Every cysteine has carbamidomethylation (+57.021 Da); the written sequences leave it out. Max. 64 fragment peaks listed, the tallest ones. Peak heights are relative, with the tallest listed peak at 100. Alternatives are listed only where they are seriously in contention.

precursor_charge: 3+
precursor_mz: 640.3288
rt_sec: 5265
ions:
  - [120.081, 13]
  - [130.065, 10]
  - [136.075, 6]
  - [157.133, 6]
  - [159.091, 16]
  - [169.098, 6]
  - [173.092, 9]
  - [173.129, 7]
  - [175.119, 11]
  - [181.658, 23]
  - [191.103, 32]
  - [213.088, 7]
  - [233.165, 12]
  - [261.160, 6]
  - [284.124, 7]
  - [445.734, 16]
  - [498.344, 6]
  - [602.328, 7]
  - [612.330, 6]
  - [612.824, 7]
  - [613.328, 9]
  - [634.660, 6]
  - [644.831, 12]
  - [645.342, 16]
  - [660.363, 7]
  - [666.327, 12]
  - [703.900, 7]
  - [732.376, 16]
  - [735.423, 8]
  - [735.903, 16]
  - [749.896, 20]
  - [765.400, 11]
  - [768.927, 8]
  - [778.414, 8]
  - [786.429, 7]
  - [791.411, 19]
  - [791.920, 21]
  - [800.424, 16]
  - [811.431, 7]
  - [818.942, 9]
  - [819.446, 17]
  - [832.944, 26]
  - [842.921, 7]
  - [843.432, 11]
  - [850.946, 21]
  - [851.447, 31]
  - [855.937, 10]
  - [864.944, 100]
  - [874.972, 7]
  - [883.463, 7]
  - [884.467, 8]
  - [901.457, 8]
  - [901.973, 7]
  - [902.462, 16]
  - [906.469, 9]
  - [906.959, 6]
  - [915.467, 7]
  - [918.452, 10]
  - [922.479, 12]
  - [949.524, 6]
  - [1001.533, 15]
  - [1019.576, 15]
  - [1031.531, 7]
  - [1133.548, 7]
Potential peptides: {"LRDLM(ox)SWVDRPITETA": "very high, 99%"}
Molecular formula: C83H135N23O27S
Calculated monoisotopic mass: 1917.9618 Da
Matched intensity: 42%
Backbone bonds with an ion: 9 of 15
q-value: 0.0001
Taxon: Mycobacterium tuberculosis
Neutral mass: 1917.965 Da
Stretches of unproven order: L1-M5, D9-R10, P11-I12
Annotated peaks:
159.091  Imm-W
173.092  y2-H2O
191.103  y2
613.328  y6-H2O
634.660  precursor-NH3^3
644.831  b10^2
645.342  b5
732.376  b6
749.896  b12^2
791.411  b13-H2O^2
800.424  b13^2
855.937  b14-H2O^2
864.944  b14^2
902.462  y8
906.469  b15-H2O^2
906.959  b15-NH3^2
915.467  b15^2
918.452  b7
1001.533  y9

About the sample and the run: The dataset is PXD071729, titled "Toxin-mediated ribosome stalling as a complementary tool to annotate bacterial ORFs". This sample is of Mycobacterium tuberculosis H37Rv origin. The proteins had been digested by trypsin. Tandem mass spectra were obtained on Orbitrap Eclipse.